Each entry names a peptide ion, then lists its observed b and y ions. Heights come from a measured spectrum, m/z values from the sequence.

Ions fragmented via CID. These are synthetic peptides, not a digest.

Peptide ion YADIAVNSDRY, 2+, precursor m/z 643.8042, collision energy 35
pico 235.108 intens. 9 "b2", pico 338.182 intens. 8 "y2",
pico 350.135 intens. 40 "b3", pico 377.180 intens. 1 "y6^2",
pico 412.698 intens. 1 "y7^2", pico 453.209 intens. 8 "y3",
pico 463.219 intens. 21 "b4", pico 469.241 intens. 1 "y8^2",
pico 526.754 intens. 2 "y9^2", pico 534.256 intens. 39 "b5",
pico 540.241 intens. 20 "y4", pico 553.267 intens. 37 "b10^2",
pico 562.273 intens. 2 "y10^2", pico 633.324 intens. 36 "b6",
pico 654.284 intens. 69 "y5", pico 747.367 intens. 8 "b7",
pico 753.353 intens. 68 "y6", pico 824.390 intens. 100 "y7",
pico 834.399 intens. 3 "b8", pico 937.474 intens. 12 "y8",
pico 949.426 intens. 5 "b9", pico 1052.501 intens. 25 "y9",
pico 1105.527 intens. 6 "b10", pico 1123.538 intens. 2 "y10"

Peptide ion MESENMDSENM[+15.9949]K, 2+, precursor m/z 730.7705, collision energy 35
pico 261.090 intens. 17 "b2", pico 294.148 intens. 4 "y2",
pico 348.122 intens. 6 "b3", pico 370.150 intens. 1 "y6^2",
pico 408.191 intens. 15 "y3", pico 477.165 intens. 7 "b4",
pico 492.692 intens. 1 "y8^2", pico 557.213 intens. 3 "y9^2",
pico 591.208 intens. 18 "b5", pico 600.729 intens. 33 "y10^2",
pico 624.266 intens. 47 "y5", pico 665.250 intens. 10 "y11^2",
pico 722.248 intens. 100 "b6", pico 739.293 intens. 43 "y6",
pico 837.275 intens. 26 "b7", pico 870.333 intens. 28 "y7",
pico 924.307 intens. 5 "b8", pico 984.376 intens. 47 "y8",
pico 1053.350 intens. 14 "b9", pico 1113.419 intens. 11 "y9",
pico 1167.393 intens. 3 "b10", pico 1200.451 intens. 70 "y10",
pico 1314.428 intens. 4 "b11", pico 1329.493 intens. 3 "y11"

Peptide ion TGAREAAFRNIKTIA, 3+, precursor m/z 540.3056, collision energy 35
pico 159.076 intens. 1 "b2", pico 203.139 intens. 2 "y2",
pico 230.114 intens. 1 "b3", pico 258.132 intens. 1 "b5^2",
pico 293.651 intens. 1 "b6^2", pico 304.187 intens. 1 "y3",
pico 329.169 intens. 1 "b7^2", pico 330.208 intens. 1 "y6^2",
pico 386.215 intens. 1 "b4", pico 402.704 intens. 1 "b8^2",
pico 408.259 intens. 1 "y7^2", pico 432.282 intens. 1 "y4",
pico 480.754 intens. 3 "b9^2", pico 481.793 intens. 1 "y8^2",
pico 515.257 intens. 3 "b5", pico 545.366 intens. 1 "y5",
pico 552.830 intens. 2 "y10^2", pico 586.294 intens. 1 "b6",
pico 594.318 intens. 7 "b11^2", pico 617.351 intens. 1 "y11^2",
pico 657.331 intens. 1 "b7", pico 658.365 intens. 100 "b12^2",
pico 659.409 intens. 14 "y6", pico 695.402 intens. 2 "y12^2",
pico 708.889 intens. 10 "b13^2", pico 759.431 intens. 1 "y14^2",
pico 765.431 intens. 1 "b14^2", pico 804.400 intens. 1 "b8",
pico 815.510 intens. 1 "y7", pico 960.501 intens. 1 "b9",
pico 962.578 intens. 1 "y8", pico 1033.615 intens. 1 "y9",
pico 1187.628 intens. 1 "b11"

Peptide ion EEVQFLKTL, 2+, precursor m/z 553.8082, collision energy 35
pico 233.150 intens. 47 "y2", pico 259.092 intens. 12 "b2",
pico 311.202 intens. 2 "y5^2", pico 358.161 intens. 6 "b3",
pico 361.245 intens. 100 "y3", pico 375.231 intens. 9 "y6^2",
pico 424.766 intens. 10 "y7^2", pico 437.737 intens. 4 "b7^2",
pico 474.329 intens. 38 "y4", pico 486.219 intens. 8 "b4",
pico 488.261 intens. 37 "b8^2", pico 489.287 intens. 1 "y8^2",
pico 621.397 intens. 48 "y5", pico 633.288 intens. 9 "b5",
pico 746.372 intens. 42 "b6", pico 749.456 intens. 25 "y6",
pico 848.524 intens. 16 "y7", pico 874.467 intens. 29 "b7",
pico 975.515 intens. 14 "b8"

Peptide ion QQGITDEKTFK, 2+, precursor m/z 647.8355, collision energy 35
pico 257.124 intens. 10 "b2", pico 294.181 intens. 10 "y2",
pico 314.146 intens. 4 "b3", pico 384.200 intens. 1 "y6^2",
pico 395.229 intens. 20 "y3", pico 427.230 intens. 9 "b4",
pico 434.724 intens. 5 "y7^2", pico 450.725 intens. 1 "b8^2",
pico 491.266 intens. 4 "y8^2", pico 501.249 intens. 3 "b9^2",
pico 519.777 intens. 21 "y9^2", pico 523.324 intens. 26 "y4",
pico 528.278 intens. 3 "b5", pico 574.783 intens. 20 "b10^2",
pico 583.806 intens. 14 "y10^2", pico 643.305 intens. 1 "b6",
pico 652.366 intens. 29 "y5", pico 767.393 intens. 29 "y6",
pico 772.347 intens. 5 "b7", pico 868.441 intens. 100 "y7",
pico 900.442 intens. 4 "b8", pico 981.525 intens. 6 "y8",
pico 1001.490 intens. 2 "b9", pico 1038.547 intens. 64 "y9",
pico 1148.558 intens. 9 "b10", pico 1166.605 intens. 5 "y10"

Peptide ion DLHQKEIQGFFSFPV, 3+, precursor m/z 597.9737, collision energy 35
pico 215.139 intens. 13 "y2", pico 229.118 intens. 1 "b2",
pico 362.207 intens. 1 "y3", pico 366.177 intens. 1 "b3",
pico 376.190 intens. 1 "b6^2", pico 449.239 intens. 1 "y4",
pico 494.236 intens. 1 "b4", pico 496.762 intens. 1 "b8^2",
pico 525.272 intens. 1 "b9^2", pico 622.331 intens. 1 "b5",
pico 672.341 intens. 1 "b11^2", pico 713.872 intens. 1 "y12^2",
pico 715.857 intens. 7 "b12^2", pico 743.376 intens. 1 "y6",
pico 751.373 intens. 1 "b6", pico 782.401 intens. 1 "y13^2",
pico 789.391 intens. 100 "b13^2", pico 800.398 intens. 1 "y7",
pico 837.917 intens. 1 "b14^2", pico 864.457 intens. 1 "b7",
pico 928.456 intens. 1 "y8", pico 992.516 intens. 1 "b8",
pico 1049.537 intens. 1 "b9", pico 1196.606 intens. 1 "b10",
pico 1298.678 intens. 1 "y11", pico 1430.706 intens. 1 "b12"

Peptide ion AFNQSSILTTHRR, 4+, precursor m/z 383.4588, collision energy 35
pico 111.078 intens. 1 "y2^3", pico 166.114 intens. 1 "y2^2",
pico 175.119 intens. 6 "y1", pico 190.447 intens. 1 "y4^3",
pico 219.113 intens. 13 "b2", pico 224.130 intens. 1 "y5^3",
pico 234.643 intens. 3 "y3^2", pico 261.824 intens. 10 "y6^3",
pico 285.167 intens. 3 "y4^2", pico 299.519 intens. 10 "y7^3",
pico 328.530 intens. 7 "y8^3", pico 331.220 intens. 13 "y2",
pico 333.156 intens. 2 "b3", pico 335.691 intens. 23 "y5^2",
pico 357.540 intens. 12 "y9^3", pico 392.233 intens. 100 "y6^2",
pico 400.227 intens. 3 "y10^3", pico 438.241 intens. 18 "y11^3",
pico 448.775 intens. 78 "y7^2", pico 452.905 intens. 4 "b12^3",
pico 461.214 intens. 22 "b4", pico 468.279 intens. 4 "y3",
pico 487.264 intens. 11 "y12^3", pico 492.291 intens. 41 "y8^2",
pico 535.807 intens. 17 "y9^2", pico 548.246 intens. 3 "b5",
pico 569.327 intens. 1 "y4", pico 635.278 intens. 10 "b6",
pico 656.858 intens. 1 "y11^2", pico 670.374 intens. 1 "y5",
pico 730.392 intens. 2 "y12^2", pico 748.362 intens. 2 "b7",
pico 861.446 intens. 1 "b8"

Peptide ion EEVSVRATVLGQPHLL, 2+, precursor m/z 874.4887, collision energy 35
pico 245.186 intens. 1 "y2", pico 259.092 intens. 1 "b2",
pico 358.161 intens. 1 "b3", pico 382.245 intens. 3 "y3",
pico 445.193 intens. 1 "b4", pico 479.298 intens. 33 "y4",
pico 486.261 intens. 2 "b9^2", pico 489.293 intens. 1 "y9^2",
pico 544.261 intens. 1 "b5", pico 571.314 intens. 1 "b11^2",
pico 602.862 intens. 2 "y11^2", pico 607.356 intens. 2 "y5",
pico 635.344 intens. 2 "b12^2", pico 652.396 intens. 2 "y12^2",
pico 664.378 intens. 14 "y6", pico 683.870 intens. 3 "b13^2",
pico 695.912 intens. 7 "y13^2", pico 700.362 intens. 5 "b6",
pico 745.446 intens. 13 "y14^2", pico 752.399 intens. 90 "b14^2",
pico 771.400 intens. 4 "b7", pico 777.462 intens. 21 "y7",
pico 808.941 intens. 54 "b15^2", pico 872.447 intens. 1 "b8",
pico 876.530 intens. 1 "y8", pico 971.516 intens. 22 "b9",
pico 977.578 intens. 3 "y9", pico 1048.615 intens. 4 "y10",
pico 1084.600 intens. 28 "b10", pico 1141.621 intens. 10 "b11",
pico 1204.716 intens. 4 "y11", pico 1269.680 intens. 100 "b12",
pico 1303.784 intens. 1 "y12", pico 1366.733 intens. 1 "b13",
pico 1390.817 intens. 2 "y13", pico 1489.885 intens. 1 "y14",
pico 1503.791 intens. 2 "b14"

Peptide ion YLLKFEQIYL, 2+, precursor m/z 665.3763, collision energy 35
pico 277.155 intens. 12 "b2", pico 295.165 intens. 41 "y2",
pico 333.205 intens. 1 "b5^2", pico 390.239 intens. 6 "b3",
pico 408.249 intens. 5 "y3", pico 461.755 intens. 2 "b7^2",
pico 518.297 intens. 37 "b8^2", pico 518.334 intens. 37 "b4",
pico 527.303 intens. 1 "y8^2", pico 536.308 intens. 7 "y4",
pico 583.845 intens. 1 "y9^2", pico 599.829 intens. 67 "b9^2",
pico 665.350 intens. 1 "y5", pico 665.402 intens. 1 "b5",
pico 794.445 intens. 15 "b6", pico 812.419 intens. 4 "y6",
pico 922.503 intens. 23 "b7", pico 940.514 intens. 7 "y7",
pico 1035.587 intens. 100 "b8", pico 1053.598 intens. 13 "y8",
pico 1166.682 intens. 1 "y9", pico 1198.651 intens. 6 "b9"

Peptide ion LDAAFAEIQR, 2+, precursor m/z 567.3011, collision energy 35
pico 175.119 intens. 4 "y1", pico 229.118 intens. 14 "b2",
pico 300.155 intens. 20 "b3", pico 303.178 intens. 13 "y2",
pico 371.193 intens. 26 "b4", pico 382.208 intens. 4 "y6^2",
pico 416.262 intens. 20 "y3", pico 453.246 intens. 11 "y8^2",
pico 510.759 intens. 1 "y9^2", pico 518.261 intens. 43 "b5",
pico 545.304 intens. 41 "y4", pico 589.298 intens. 15 "b6",
pico 616.341 intens. 97 "y5", pico 718.341 intens. 14 "b7",
pico 763.410 intens. 100 "y6", pico 831.425 intens. 13 "b8",
pico 834.447 intens. 24 "y7", pico 905.484 intens. 29 "y8",
pico 959.483 intens. 15 "b9", pico 1020.511 intens. 3 "y9"

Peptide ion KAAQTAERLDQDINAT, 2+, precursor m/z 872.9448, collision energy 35
pico 271.176 intens. 1 "b3", pico 305.146 intens. 1 "y3",
pico 399.235 intens. 1 "b4", pico 418.230 intens. 3 "y4",
pico 485.277 intens. 1 "b9^2", pico 500.283 intens. 2 "b5",
pico 523.267 intens. 1 "y9^2", pico 533.257 intens. 1 "y5",
pico 542.791 intens. 9 "b10^2", pico 571.320 intens. 4 "b6",
pico 587.789 intens. 1 "y10^2", pico 606.820 intens. 6 "b11^2",
pico 661.315 intens. 17 "y6", pico 664.334 intens. 60 "b12^2",
pico 673.831 intens. 1 "y12^2", pico 700.362 intens. 11 "b7",
pico 720.876 intens. 54 "b13^2", pico 737.860 intens. 1 "y13^2",
pico 773.379 intens. 3 "y14^2", pico 776.342 intens. 2 "y7",
pico 777.897 intens. 63 "b14^2", pico 813.416 intens. 100 "b15^2",
pico 856.464 intens. 14 "b8", pico 889.426 intens. 1 "y8",
pico 969.548 intens. 17 "b9", pico 1045.527 intens. 13 "y9",
pico 1084.575 intens. 79 "b10", pico 1174.570 intens. 8 "y10",
pico 1212.633 intens. 20 "b11", pico 1245.607 intens. 8 "y11",
pico 1327.660 intens. 25 "b12", pico 1346.655 intens. 9 "y12",
pico 1440.744 intens. 15 "b13", pico 1474.713 intens. 3 "y13",
pico 1545.750 intens. 6 "y14", pico 1554.787 intens. 1 "b14",
pico 1616.787 intens. 5 "y15", pico 1625.824 intens. 1 "b15"

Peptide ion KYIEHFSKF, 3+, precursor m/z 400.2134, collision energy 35
pico 166.086 intens. 12 "y1", pico 191.110 intens. 1 "y3^2",
pico 203.128 intens. 1 "b3^2", pico 264.644 intens. 3 "y4^2",
pico 292.166 intens. 1 "b2", pico 294.181 intens. 3 "y2",
pico 333.174 intens. 10 "y5^2", pico 336.179 intens. 17 "b5^2",
pico 381.213 intens. 13 "y3", pico 397.695 intens. 1 "y6^2",
pico 405.250 intens. 1 "b3", pico 409.713 intens. 2 "b6^2",
pico 453.229 intens. 7 "b7^2", pico 454.237 intens. 27 "y7^2",
pico 528.282 intens. 34 "y4", pico 534.292 intens. 5 "b4",
pico 535.769 intens. 100 "y8^2", pico 665.341 intens. 4 "y5",
pico 671.351 intens. 3 "b5", pico 794.383 intens. 6 "y6",
pico 818.420 intens. 1 "b6", pico 905.452 intens. 3 "b7",
pico 907.467 intens. 1 "y7"

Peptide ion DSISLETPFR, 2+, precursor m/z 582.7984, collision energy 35
pico 175.119 intens. 2 "y1", pico 203.066 intens. 2 "b2",
pico 316.150 intens. 13 "b3", pico 322.187 intens. 2 "y2",
pico 325.169 intens. 1 "y5^2", pico 403.182 intens. 17 "b4",
pico 419.240 intens. 54 "y3", pico 425.227 intens. 2 "y7^2",
pico 481.769 intens. 29 "y8^2", pico 516.266 intens. 17 "b5",
pico 520.288 intens. 75 "y4", pico 525.285 intens. 2 "y9^2",
pico 645.309 intens. 32 "b6", pico 649.330 intens. 100 "y5",
pico 746.357 intens. 24 "b7", pico 762.414 intens. 34 "y6",
pico 843.409 intens. 1 "b8", pico 849.446 intens. 95 "y7",
pico 962.531 intens. 4 "y8", pico 990.478 intens. 3 "b9"

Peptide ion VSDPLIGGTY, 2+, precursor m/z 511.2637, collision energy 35
pico 182.081 intens. 5 "y1", pico 187.108 intens. 1 "b2",
pico 283.129 intens. 3 "y2", pico 302.135 intens. 4 "b3",
pico 340.150 intens. 3 "y3", pico 397.172 intens. 44 "y4",
pico 399.187 intens. 1 "b4", pico 512.271 intens. 1 "b5",
pico 623.340 intens. 1 "y6", pico 625.356 intens. 100 "b6",
pico 682.377 intens. 3 "b7", pico 720.393 intens. 8 "y7",
pico 739.398 intens. 1 "b8", pico 835.420 intens. 1 "y8",
pico 840.446 intens. 7 "b9", pico 922.452 intens. 1 "y9"